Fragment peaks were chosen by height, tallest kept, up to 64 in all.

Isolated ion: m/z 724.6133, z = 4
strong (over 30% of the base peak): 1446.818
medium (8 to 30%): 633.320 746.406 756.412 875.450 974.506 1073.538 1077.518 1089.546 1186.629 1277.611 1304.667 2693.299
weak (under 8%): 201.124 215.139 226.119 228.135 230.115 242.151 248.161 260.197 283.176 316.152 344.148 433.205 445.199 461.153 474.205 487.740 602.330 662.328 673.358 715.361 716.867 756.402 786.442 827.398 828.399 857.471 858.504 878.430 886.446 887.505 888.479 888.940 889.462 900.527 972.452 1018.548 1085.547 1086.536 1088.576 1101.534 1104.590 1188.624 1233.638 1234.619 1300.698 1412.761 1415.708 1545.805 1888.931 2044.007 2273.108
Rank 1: ALQEAHQQTLDDLQAEEDK(cam)VNTLTK 20%; else ALQEAHQQTLDDLQAEE(cam)DKVNTLTK 10%; else ALQEAHQQTLDDLQAEED(cam)KVNTLTK 5%; else something unlisted 65%
Positional isomers that this scan does not fully resolve.
Peak assignments for the leading candidate: 248.161 -> y2, 716.867 -> y12++, 1104.590 -> y9, 1233.638 -> y10, 1304.667 -> y11, 1415.708 -> y12-NH3, 1545.805 -> y13, 1888.931 -> y16, 2693.299 -> y23-H2O

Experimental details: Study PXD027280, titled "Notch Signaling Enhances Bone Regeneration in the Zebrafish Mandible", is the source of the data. Species sampled: Danio rerio. Sample conditions: material: regenerating mandible tissue. Enzymatic digestion was performed using trypsin. The instrument used was Q Exactive HF. Fragment peaks have been charge-reduced to 1+ wherever their charge could be determined.